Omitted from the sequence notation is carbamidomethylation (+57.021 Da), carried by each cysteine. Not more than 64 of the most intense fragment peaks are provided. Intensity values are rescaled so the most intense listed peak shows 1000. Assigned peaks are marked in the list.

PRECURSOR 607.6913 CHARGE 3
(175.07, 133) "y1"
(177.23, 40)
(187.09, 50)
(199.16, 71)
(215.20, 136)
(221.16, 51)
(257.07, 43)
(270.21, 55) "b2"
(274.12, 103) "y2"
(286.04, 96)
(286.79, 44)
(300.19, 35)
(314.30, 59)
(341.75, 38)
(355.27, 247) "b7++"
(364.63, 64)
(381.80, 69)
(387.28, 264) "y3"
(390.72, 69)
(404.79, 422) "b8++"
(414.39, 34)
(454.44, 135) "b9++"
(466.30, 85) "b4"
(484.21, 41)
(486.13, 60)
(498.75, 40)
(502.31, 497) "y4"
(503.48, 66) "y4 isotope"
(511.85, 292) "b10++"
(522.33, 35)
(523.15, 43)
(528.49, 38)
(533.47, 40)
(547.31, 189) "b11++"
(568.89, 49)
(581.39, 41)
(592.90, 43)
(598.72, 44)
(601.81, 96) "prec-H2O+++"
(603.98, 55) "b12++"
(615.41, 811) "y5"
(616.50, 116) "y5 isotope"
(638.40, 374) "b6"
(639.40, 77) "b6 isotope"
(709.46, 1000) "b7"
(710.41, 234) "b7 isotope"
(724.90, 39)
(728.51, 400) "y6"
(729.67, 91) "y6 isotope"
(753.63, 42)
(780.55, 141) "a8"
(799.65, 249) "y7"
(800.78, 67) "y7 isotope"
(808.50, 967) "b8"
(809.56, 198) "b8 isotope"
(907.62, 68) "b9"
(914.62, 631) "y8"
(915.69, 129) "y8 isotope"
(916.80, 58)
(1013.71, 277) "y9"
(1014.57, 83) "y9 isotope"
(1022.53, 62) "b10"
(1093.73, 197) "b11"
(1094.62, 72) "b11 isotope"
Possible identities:
- RLPVGDAVVDAILDLVR | confident, 99%
Mods: none
Molecular formula: C81H141N23O24
Explained intensity: 85%
Bonds covered: 13 of 16
From protein: MoxR family ATPase (KEC54_08470, A0AAX3WJH0)
Residues: 236-252
Organism: Methylorubrum extorquens

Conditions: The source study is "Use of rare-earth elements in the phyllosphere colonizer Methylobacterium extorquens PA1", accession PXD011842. The sample was obtained from Methylorubrum extorquens PA1. Sample conditions: strain: PA1; material: bacterial cells; setting: in planta (Arabidopsis thaliana phyllosphere). The protein sample was treated with trypsin for digestion. Instrument: Orbitrap Fusion; fragmentation: HCD. MS2 resolution: low (0.5 m/z tolerance).